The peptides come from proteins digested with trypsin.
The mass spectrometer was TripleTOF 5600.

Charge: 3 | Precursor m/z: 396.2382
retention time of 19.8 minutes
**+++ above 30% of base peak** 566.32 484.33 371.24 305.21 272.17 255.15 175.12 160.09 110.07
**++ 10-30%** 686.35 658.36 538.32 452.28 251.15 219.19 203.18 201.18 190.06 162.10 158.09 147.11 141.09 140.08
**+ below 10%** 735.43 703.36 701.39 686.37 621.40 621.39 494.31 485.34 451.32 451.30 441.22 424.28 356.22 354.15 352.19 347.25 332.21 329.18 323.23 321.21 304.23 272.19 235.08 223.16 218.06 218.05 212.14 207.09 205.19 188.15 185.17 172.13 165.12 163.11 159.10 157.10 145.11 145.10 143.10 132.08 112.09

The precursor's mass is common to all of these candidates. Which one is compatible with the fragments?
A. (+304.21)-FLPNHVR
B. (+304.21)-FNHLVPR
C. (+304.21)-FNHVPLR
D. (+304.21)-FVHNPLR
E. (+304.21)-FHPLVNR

B

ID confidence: 0.99
Annotated peaks: 110.07 -> imm(H) | 112.09 -> imm(R-NH3) | 158.09 -> y(1)-NH3 | 175.12 -> y(1) | 223.16 -> int HL-CO | 251.15 -> int HL | 255.15 -> y(2)-NH3 | 272.17 -> y(2) | 305.21 -> whole tag | 352.19 -> b(3)^2+ | 371.24 -> y(3) | 424.28 -> a(1) | 452.28 -> b(1) | 484.33 -> y(4) | 538.32 -> a(2) | 566.32 -> b(2) | 621.39 -> y(5) | 686.35 -> b(3)-NH3 | 735.43 -> y(6)